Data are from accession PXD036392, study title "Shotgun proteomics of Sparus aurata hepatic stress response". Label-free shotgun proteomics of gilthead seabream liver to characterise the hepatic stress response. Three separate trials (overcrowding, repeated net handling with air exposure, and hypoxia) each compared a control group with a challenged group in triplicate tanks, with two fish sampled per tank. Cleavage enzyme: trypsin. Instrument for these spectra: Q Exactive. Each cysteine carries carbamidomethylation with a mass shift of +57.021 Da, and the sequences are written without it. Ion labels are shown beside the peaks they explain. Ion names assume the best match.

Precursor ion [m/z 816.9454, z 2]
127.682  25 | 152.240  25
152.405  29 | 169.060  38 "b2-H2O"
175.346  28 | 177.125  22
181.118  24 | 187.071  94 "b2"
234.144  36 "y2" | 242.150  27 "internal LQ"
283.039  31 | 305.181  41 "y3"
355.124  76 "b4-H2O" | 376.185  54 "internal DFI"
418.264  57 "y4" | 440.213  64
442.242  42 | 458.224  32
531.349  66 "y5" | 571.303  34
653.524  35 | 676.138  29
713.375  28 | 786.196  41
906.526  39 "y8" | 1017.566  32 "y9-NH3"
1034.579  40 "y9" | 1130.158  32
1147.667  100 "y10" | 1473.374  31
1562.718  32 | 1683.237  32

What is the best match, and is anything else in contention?
EGEGILQDFILLASK (99%)